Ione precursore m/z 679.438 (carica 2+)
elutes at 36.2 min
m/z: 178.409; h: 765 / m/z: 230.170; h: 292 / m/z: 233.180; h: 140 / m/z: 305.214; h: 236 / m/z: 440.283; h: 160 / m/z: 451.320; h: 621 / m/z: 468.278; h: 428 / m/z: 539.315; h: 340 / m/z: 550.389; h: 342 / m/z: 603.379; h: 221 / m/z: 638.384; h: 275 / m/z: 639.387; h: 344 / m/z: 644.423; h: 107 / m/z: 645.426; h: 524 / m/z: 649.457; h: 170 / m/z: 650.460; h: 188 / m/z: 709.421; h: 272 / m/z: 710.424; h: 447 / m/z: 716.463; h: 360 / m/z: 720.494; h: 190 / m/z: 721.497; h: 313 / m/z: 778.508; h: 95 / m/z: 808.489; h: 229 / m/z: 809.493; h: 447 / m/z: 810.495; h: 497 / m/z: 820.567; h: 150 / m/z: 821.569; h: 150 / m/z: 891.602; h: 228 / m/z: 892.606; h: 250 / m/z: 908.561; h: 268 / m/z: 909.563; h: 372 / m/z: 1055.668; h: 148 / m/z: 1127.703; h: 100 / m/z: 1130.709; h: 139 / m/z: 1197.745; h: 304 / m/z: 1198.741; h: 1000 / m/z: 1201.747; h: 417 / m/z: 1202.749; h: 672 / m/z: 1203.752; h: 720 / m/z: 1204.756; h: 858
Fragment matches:
mz,ion
451.320,y1 +K(tmtpro)
550.389,y2 +V
649.457,y3 +V
720.494,y4 +A
468.278,b1 +(tmtpro)-Y
539.315,b2 +A
638.384,b3 +V
709.421,b4 +A
808.489,b5 +V
440.283,a1
305.214,tag ion
Proposed peptide: (tmtpro)-YAVAVVK(tmtpro) (almost certain, 99%)
Mods: a TMTpro tag on the N-terminus and a TMTpro tag on K7; Elemental formula: C52[13C]14H110N10[15N]4O15; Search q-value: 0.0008; Cleavage: one end was not made by the enzyme; Stretches of unproven order: none

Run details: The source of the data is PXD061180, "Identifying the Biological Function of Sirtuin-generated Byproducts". The biological source of the sample is Homo sapiens. Conditions of this sample: strain: HCT116; material: cell lysate; extract: soluble fraction after 48-58 °C heat gradient; multiplexed treatments: water control, O-acetyl-ADP-ribose, ADP-ribose, nicotinamide, NAD, AMP (1 mM each). The proteins were cleaved with trypsin. The spectra come from Orbitrap Fusion Lumos, and fragmentation was by HCD.